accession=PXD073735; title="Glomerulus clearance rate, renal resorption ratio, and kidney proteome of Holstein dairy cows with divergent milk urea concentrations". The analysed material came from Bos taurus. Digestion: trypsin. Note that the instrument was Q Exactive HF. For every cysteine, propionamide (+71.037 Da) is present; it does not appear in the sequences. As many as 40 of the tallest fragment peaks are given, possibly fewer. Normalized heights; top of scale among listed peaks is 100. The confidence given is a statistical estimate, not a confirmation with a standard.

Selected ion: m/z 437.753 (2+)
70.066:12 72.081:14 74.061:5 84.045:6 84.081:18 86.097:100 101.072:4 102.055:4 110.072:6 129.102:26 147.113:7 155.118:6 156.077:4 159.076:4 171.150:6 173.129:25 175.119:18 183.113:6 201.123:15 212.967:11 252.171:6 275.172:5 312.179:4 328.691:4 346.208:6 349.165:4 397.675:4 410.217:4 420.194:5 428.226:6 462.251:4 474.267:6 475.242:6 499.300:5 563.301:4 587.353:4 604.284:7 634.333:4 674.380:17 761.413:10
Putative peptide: LSSLQAGAK, 99%
Modified residues: none
Molecular formula: C37H67N11O13
Calculated mass: 873.4920 Da
Matched intensity: 63%
Bonds covered: 7 of 8
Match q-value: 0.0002
Protein: Transcobalamin-2 (TCN2, Q9XSC9)
Location: 60-68
Species: Bos taurus
Order not shown by the fragments: G7-A8
Explained peaks:
  84.045 imm Q-NH3
  84.081 imm K-NH3
  86.097 imm L/I
  101.072 imm Q
  129.102 y1-H2O
  147.113 y1
  173.129 a2
  183.113 b2-H2O
  201.123 b2
  275.172 y3
  328.691 y7-H2O++
  346.208 y4
  474.267 y5
  587.353 y6
  674.380 y7
  761.413 y8